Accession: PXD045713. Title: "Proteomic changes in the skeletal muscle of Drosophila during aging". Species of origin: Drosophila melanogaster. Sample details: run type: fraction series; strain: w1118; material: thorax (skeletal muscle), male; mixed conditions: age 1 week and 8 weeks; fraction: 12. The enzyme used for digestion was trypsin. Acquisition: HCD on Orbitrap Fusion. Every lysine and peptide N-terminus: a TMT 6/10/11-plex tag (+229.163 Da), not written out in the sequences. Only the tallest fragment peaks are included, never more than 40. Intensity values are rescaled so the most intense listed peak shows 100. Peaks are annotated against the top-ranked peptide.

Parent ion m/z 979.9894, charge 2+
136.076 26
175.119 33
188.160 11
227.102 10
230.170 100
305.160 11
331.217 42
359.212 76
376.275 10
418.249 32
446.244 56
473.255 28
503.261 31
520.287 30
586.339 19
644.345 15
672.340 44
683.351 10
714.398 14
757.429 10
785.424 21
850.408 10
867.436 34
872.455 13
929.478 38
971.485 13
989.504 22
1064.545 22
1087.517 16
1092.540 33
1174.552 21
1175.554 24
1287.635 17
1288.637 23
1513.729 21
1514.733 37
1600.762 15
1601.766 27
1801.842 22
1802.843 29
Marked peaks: Imm-Y = 136.076, y1 = 175.119, internal PE = 227.102, whole tag = 230.170, y2-NH3 = 305.160, a1 = 331.217, b1 = 359.212, a2 = 418.249, b2 = 446.244, y4-NH3 = 503.261, y4 = 520.287, a4 = 644.345, b4 = 672.340, y5 = 683.351, a5 = 757.429, b5 = 785.424, y7-NH3 = 850.408, y7 = 867.436, b6 = 872.455, b7 = 929.478, a8 = 1064.545, y9 = 1087.517, b8 = 1092.540, y10 = 1174.552, y10 13C = 1175.554, y11 = 1287.635, y11 13C = 1288.637, y13 = 1513.729, y13 13C = 1514.733, y14 = 1600.762, y14 13C = 1601.766
Interpretation: ESPELSGYPSYPTFR [very high]
PTMs: only the fixed ones
Elemental formula: C87[13C]4H132N19[15N]O28
Error: +0.9 ppm
Cleavages seen: 10 of 14
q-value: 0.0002
Measured neutral mass: 1957.964 Da
Order not fixed by the main ion series: P3-E4, P9-S10, P12-F14